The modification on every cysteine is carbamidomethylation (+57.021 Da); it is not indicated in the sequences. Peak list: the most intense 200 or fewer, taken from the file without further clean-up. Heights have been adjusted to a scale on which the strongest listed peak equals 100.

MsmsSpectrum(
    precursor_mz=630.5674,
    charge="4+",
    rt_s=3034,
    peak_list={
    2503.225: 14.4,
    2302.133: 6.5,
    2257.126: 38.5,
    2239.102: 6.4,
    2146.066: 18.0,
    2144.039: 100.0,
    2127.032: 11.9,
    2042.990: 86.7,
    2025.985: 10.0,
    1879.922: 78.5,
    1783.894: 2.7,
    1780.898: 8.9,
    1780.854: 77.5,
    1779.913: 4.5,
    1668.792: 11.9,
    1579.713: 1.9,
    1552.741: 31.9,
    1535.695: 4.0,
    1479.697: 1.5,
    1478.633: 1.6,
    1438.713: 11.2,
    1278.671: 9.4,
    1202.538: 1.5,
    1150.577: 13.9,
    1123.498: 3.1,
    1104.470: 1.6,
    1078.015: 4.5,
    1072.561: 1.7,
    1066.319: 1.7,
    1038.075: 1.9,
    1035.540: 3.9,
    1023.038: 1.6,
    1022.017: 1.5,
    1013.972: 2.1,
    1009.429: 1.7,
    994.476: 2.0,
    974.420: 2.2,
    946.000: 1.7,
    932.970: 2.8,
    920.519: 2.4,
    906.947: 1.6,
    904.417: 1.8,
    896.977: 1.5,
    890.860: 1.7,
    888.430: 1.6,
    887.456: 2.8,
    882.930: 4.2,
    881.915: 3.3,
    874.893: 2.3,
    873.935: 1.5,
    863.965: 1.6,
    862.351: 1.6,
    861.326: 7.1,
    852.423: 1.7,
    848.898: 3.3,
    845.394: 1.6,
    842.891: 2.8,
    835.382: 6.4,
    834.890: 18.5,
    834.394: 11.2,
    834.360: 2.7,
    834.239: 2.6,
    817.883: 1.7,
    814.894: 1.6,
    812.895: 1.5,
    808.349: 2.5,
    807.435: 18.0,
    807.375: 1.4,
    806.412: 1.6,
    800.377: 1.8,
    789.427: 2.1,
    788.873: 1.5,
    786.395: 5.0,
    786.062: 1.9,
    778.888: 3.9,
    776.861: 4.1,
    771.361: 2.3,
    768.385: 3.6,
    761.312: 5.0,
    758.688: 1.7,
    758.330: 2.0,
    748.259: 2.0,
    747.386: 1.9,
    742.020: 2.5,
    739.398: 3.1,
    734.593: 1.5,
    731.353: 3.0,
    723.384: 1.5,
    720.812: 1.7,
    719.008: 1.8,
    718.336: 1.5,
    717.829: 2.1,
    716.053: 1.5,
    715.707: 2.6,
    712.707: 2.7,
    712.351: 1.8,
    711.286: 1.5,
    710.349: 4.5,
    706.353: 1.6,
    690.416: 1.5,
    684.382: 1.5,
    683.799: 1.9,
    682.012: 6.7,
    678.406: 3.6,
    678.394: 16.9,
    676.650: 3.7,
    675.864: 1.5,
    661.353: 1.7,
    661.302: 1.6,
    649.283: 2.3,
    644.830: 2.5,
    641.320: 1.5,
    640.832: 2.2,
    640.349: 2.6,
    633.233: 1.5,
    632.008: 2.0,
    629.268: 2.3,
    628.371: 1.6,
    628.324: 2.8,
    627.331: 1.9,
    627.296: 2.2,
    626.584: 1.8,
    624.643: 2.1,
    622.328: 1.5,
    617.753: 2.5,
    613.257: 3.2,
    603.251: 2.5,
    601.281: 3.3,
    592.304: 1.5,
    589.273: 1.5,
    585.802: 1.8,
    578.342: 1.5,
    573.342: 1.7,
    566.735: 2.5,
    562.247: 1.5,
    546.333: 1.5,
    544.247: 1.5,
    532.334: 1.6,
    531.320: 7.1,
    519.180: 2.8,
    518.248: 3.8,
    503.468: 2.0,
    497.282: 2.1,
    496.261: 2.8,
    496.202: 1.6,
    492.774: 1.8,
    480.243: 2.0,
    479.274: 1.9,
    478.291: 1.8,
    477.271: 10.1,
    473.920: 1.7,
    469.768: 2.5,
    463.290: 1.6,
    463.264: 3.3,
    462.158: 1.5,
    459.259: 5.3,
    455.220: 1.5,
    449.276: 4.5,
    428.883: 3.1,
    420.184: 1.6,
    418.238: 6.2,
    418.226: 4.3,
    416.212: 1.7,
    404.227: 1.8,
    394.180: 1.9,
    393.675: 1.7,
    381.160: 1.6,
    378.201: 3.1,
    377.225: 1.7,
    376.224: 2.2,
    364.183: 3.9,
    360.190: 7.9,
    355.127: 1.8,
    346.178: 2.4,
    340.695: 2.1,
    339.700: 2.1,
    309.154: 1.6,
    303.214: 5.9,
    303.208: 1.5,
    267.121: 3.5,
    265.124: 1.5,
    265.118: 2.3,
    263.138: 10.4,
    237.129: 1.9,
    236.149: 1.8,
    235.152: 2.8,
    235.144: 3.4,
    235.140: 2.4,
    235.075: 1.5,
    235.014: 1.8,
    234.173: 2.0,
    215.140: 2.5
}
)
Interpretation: YVITYVLDNCKDDLEFLDKR
Conf.: 0.99
PTMs: only the fixed ones; Intensity explained: 63%; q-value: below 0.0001; Residues the ladder does not order: K19-R20
Fragment assignments:
- int IT, 215.14
- a(2), 235.14
- b(2), 263.14
- int TY, 265.12
- y(2), 303.21
- y(5)²⁺, 339.70
- int ITY-H2O, 360.19
- b(3), 376.22
- int ITY, 378.20
- y(6)²⁺, 404.23
- y(3), 418.24
- a(4), 449.28
- b(4)-H2O, 459.26
- b(4), 477.27
- y(11)³⁺, 480.24
- y(12)³⁺, 518.25
- y(4), 531.32
- b(5)-H2O, 622.33
- y(5), 678.39
- b(6), 739.40
- y(19)³⁺, 786.06
- y(19)³⁺ iso1, 786.40
- y(6)-H2O, 789.43
- b(13)²⁺, 800.38
- y(6), 807.44
- y(13)²⁺, 834.39
- y(13)²⁺ iso1, 834.89
- y(14)-H2O²⁺, 881.92
- y(7), 920.52
- y(8), 1035.54
- y(9), 1150.58
- y(10), 1278.67
- y(11), 1438.71
- y(12)-NH3, 1535.70
- y(12), 1552.74
- y(14), 1780.85
- y(15), 1879.92
- y(16)-NH3, 2025.99
- y(16), 2042.99
- y(17)-NH3, 2127.03
- y(17), 2144.04
- y(18)-H2O, 2239.10
- y(18), 2257.13

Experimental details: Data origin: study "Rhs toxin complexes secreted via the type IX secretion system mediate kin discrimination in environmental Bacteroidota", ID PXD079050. Sample origin: Chryseobacterium nematophagum. For digestion, trypsin was used. Spectra were acquired on timsTOF HT.